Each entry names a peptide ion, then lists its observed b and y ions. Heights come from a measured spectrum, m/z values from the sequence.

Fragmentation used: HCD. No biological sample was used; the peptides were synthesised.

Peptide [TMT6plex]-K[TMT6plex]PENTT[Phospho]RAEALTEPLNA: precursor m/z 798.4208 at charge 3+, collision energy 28
204.098; 410 (y2)
294.218; 50 (b1^2+)
317.182; 40 (y3)
407.265; 30 (b3^2+)
414.235; 609 (y4)
543.277; 40 (y5)
587.428; 130 (b1)
644.325; 20 (y6)
683.368; 30 (b7^2+)
783.408; 130 (b9^2+)
818.927; 90 (b10^2+)
875.469; 220 (b11^2+)
925.992; 70 (b12^2+)
990.514; 999 (b13^2+)
1095.582; 270 (b15^2+)

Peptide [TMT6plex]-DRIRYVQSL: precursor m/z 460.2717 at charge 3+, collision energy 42
132.102; 859 (y1)
219.134; 456 (y2)
251.153; 438 (b2^2+)
307.695; 70 (b3^2+)
345.197; 579 (b1)
385.745; 683 (b4^2+)
439.758; 53 (y7^2+)
446.261; 158 (y4)
467.277; 263 (b5^2+)
501.298; 70 (b2)
516.811; 999 (b6^2+)
517.809; 210 (y8^2+)
580.841; 263 (b7^2+)
614.382; 105 (b3)
765.425; 70 (y6)
878.509; 70 (y7)

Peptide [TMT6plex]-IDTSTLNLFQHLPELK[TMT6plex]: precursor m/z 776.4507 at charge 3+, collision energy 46
343.254; 180 (b1)
358.231; 10 (y4^2+)
376.276; 519 (y1)
458.281; 470 (b2)
489.360; 470 (y2)
559.329; 250 (b3)
618.402; 180 (y3)
646.361; 350 (b4)
715.455; 999 (y4)
747.409; 769 (b5)
828.539; 110 (y5)
860.493; 410 (b6)
965.598; 10 (y6)
974.536; 869 (b7)
976.538; 80 (b15^2+)
1087.620; 220 (b8)
1234.688; 70 (b9)
1362.747; 20 (b10)